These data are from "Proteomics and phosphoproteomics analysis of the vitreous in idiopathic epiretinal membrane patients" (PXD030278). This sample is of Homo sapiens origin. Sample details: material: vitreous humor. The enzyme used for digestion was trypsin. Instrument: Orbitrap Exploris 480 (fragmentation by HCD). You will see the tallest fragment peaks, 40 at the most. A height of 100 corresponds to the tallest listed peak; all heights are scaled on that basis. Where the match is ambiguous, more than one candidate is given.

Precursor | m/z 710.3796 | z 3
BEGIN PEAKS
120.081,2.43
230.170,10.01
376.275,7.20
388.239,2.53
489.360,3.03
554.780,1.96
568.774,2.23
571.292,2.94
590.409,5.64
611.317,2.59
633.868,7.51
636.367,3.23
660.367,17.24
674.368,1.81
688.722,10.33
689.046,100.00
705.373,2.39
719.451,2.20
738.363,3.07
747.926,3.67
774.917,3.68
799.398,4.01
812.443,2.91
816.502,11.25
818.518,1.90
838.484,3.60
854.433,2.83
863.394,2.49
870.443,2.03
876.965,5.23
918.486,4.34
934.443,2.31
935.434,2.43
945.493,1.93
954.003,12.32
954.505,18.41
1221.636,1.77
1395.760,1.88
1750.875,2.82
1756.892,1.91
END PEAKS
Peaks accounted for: 376.275 (y1 +K[TMT6plex]); 489.360 (y2 +L); 590.409 (y3 +T); 838.484 (y5 +PE[Cation:Na]); 633.868 (y9 2+); 1395.760 (y10 +E); 747.926 (y11 2+ +V); 812.443 (y12 2+ +E); 876.965 (y13 2+ +E); 863.394 (b5); 934.443 (b6 +A); 571.292 (b3-CH4SO); 799.398 (b5-CH4SO); 870.443 (b6-CH4SO); 689.046 (prec-CH4SO 3+); 230.170 (intact tag)
Sequences that fit: {"[TMT6plex]-M[Oxidation]EEVEAMLLPETLK[TMT6plex], carrying a sodium ion in place of a proton (+21.982 Da) at an undetermined site": "90%"}
Organism: Homo sapiens